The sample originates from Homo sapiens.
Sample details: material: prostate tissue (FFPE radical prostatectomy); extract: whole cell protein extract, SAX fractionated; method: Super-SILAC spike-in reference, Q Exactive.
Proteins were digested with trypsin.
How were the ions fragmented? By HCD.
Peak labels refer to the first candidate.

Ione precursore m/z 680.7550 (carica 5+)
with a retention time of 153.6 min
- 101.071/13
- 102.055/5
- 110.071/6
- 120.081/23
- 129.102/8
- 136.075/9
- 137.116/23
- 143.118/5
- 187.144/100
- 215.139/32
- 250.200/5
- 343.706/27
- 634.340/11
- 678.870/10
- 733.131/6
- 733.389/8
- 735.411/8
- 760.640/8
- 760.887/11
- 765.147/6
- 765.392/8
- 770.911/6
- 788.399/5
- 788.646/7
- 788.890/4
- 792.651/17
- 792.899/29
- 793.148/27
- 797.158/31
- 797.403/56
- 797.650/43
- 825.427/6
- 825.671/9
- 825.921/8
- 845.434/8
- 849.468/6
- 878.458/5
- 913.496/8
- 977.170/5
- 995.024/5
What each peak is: y5²⁺ 343.71 | y11²⁺ 678.87 | y12²⁺ 735.41 | y14²⁺ 849.47 | y15²⁺ 913.50 | y16²⁺ 995.02 | y21³⁺ 845.43 | y22³⁺ 878.46 | b2 215.14 | a2 187.14 | imm Q 101.07 | imm E 102.06 | imm H 110.07 | imm Y 136.08
First choice: TLEQTGHVSSENKYQDILNEIAKDIRNQR 90%
Modifications: none; Precursor mass error: +6.1 ppm; Share of listed intensity explained: 39%; Bond coverage: 9 of 28; Protein: Ras GTPase-activating-like protein IQGAP2 (IQGAP2, Q13576); Residues: 1380-1408; Order not shown by the fragments: T1-L2, E3-H7, S9-K13, D16-I17, N19-D24, I25-R29